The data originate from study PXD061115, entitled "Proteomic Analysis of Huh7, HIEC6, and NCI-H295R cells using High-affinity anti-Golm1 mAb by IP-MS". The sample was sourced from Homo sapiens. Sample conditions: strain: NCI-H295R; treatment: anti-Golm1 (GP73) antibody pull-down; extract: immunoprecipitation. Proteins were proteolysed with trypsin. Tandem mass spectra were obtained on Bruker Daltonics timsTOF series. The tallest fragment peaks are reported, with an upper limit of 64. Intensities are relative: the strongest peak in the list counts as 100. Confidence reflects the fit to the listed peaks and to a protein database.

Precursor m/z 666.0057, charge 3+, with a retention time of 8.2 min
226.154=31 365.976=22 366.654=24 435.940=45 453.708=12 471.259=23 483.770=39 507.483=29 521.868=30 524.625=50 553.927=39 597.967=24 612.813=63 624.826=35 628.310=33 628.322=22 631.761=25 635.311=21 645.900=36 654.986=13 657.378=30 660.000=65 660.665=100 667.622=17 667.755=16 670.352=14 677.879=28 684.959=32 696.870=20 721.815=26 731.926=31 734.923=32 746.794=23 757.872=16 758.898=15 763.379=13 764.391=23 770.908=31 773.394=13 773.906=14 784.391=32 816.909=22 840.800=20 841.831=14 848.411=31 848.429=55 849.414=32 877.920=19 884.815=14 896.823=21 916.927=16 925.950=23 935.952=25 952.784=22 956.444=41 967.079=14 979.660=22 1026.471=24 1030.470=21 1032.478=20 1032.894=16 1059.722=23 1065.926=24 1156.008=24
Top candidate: KLNDAQAPKEEDNNKPGK
ID confidence: 0.90
Elemental formula: C83H138N26O31 | Error: -3.4 ppm | Share of listed intensity explained: 22% | Bonds covered: 8 of 17 | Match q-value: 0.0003 | Protein: Immunoglobulin G-binding protein A (spa, P38507) | Position in protein: 319-336 | Order not fixed by the main ion series: K1-L2, N3-D4, A5-Q6, P8-K9, N13-K15, P16-K18
Identified fragments: 657.378 y6 | 1030.470 y9 | 628.322 y11++ | 763.379 y14++ | 877.920 y16++ | 471.259 b4 | 670.352 b6 | 483.770 b9++ | 612.813 b11++ | 848.411 b15++ | 925.950 y17-NH3++ | 916.927 b17-NH3++ | 660.000 parent-H2O+++